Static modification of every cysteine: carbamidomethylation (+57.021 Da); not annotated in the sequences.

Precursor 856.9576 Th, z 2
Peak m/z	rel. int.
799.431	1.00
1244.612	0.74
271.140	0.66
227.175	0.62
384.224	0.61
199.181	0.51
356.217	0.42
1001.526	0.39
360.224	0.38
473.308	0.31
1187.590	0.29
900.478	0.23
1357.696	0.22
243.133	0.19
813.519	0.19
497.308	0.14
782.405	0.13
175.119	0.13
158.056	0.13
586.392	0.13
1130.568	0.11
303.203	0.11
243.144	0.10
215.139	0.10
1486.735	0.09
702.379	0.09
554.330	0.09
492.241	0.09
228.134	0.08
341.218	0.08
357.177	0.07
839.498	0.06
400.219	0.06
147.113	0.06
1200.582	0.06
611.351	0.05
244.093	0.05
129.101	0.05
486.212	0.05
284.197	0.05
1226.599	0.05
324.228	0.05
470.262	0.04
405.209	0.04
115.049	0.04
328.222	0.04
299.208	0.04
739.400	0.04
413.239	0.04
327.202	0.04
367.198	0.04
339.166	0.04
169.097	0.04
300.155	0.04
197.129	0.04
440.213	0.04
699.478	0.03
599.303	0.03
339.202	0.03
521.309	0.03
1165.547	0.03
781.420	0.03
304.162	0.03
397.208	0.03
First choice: LLELGGETTPPLSTER (0.99)
Modifications: none; Molecular formula: C74H125N19O27; Intensity explained: 60%; Protein match: Beta/gamma crystallin domain-containing protein 1 (CRYBG1, Q9Y4K1); Location: 925-940; Protein's organism: Homo sapiens; Observed mass: 1711.901 Da; Residues the ladder does not order: P11-L12
Peak assignments: int(GG) (115.049); y(1)+ (175.119); a(2)+ (199.181); int(LE-CO) (215.139); b(2)+ (227.175); int(LGG) (228.134); int(LE) (243.133); int(GGE) (244.093); int(ELG) (300.155); y(2)+ (304.162); a(3)+ (328.222); b(3)+ (356.217); int(ELGG) (357.177); int(TTPP) (397.208); y(3)+ (405.209); int(LELG) (413.239); y(4)+ (492.241); y(6)+ (702.379); y(7)-H2O+ (781.420); y(7)-NH3+ (782.405); y(7)+ (799.431); y(8)+ (900.478); y(9)+ (1001.526); y(10)+ (1130.568); y(11)+ (1187.590); y(12)-H2O+ (1226.599); y(12)+ (1244.612); y(13)+ (1357.696); y(14)+ (1486.735)

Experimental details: The analysed material came from Homo sapiens. The sample: clinical group: histologically normal; time: fetal; material: placenta; extract: basic reversed-phase peptide fractionation; method: basic reversed-phase fractionation, LTQ Orbitrap Elite; fraction: 21. Fragmentation mode: HCD.